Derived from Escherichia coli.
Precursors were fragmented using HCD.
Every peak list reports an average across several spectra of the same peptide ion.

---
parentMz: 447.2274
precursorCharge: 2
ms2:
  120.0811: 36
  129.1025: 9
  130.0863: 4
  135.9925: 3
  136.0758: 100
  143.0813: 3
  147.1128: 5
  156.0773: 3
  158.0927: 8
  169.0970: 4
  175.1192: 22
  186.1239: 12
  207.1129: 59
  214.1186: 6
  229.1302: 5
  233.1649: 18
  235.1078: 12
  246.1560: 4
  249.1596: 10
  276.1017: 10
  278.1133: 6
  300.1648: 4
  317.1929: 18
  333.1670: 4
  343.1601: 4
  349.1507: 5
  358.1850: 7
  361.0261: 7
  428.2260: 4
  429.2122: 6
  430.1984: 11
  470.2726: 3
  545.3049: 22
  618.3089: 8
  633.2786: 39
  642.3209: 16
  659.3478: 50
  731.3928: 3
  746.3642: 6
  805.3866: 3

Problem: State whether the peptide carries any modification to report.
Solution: No modifications to list.

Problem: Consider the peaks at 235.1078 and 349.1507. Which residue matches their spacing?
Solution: The interval measures 114.0429 and matches asparagine (N), residue mass 114.0429.

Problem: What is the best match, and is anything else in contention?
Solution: AYNVEAAR [high]

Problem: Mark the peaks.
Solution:
- immonium Y, 136.0758
- int. AA, 143.0813
- y1-NH3, 158.0927
- y1, 175.1192
- int. NV-CO, 186.1239
- a2, 207.1129
- int. NV, 214.1186
- y2-NH3, 229.1302
- b2, 235.1078
- y2, 246.1560
- int. YN, 278.1133
- y3-NH3, 300.1648
- y3, 317.1929
- int. NVE, 343.1601
- b3, 349.1507
- y4-H2O, 428.2260
- y4-NH3, 429.2122
- y5, 545.3049
- y6-NH3, 642.3209
- y6, 659.3478
- y7-NH3, 805.3866

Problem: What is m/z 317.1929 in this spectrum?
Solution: m/z 317.1929: y3, the last 3 residues (AAR), charge 1+.